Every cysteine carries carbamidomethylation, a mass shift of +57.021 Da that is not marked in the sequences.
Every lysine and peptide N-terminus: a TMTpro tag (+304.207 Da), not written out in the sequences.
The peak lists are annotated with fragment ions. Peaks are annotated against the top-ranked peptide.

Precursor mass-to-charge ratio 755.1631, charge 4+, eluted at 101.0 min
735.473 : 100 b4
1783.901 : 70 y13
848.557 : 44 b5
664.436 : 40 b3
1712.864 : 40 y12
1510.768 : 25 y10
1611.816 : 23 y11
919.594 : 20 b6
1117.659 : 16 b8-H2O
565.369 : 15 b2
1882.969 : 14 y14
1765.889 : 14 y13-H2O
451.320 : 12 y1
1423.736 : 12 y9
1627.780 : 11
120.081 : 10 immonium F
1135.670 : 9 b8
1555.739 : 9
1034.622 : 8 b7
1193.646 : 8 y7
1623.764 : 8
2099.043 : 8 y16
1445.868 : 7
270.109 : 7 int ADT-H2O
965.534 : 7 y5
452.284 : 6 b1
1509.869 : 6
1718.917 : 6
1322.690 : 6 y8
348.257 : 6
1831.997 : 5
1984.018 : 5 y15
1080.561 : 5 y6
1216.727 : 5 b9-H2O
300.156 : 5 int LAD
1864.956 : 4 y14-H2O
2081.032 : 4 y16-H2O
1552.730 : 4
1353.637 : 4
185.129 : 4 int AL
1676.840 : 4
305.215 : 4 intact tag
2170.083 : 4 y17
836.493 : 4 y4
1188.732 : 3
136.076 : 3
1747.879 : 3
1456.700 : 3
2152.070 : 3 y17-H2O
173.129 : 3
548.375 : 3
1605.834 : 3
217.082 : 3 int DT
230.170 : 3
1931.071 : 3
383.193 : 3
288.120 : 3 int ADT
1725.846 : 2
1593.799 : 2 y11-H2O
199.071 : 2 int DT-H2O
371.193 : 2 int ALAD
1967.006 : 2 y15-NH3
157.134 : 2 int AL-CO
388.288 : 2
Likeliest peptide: FLVALADTVATTSTELDENRDK [near certain]
Chemical formula: C119[13C]14H219N29[15N]4O45
Matched intensity: 85%
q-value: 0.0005
From protein: Dmx-like 2 (Dmxl2, F1M3W5)
Position in protein: 1534-1555
Organism: Rattus norvegicus
Specificity: one end was not made by the enzyme

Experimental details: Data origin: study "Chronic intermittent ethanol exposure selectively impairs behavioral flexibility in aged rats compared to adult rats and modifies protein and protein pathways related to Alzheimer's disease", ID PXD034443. Source species: Rattus norvegicus. Sample details: material: hippocampus; time: young adult (8 weeks old at start); tmt mix: ethanol gavage and water gavage rats; fraction: 11. Proteolysis: trypsin. Instrument: Q Exactive HF.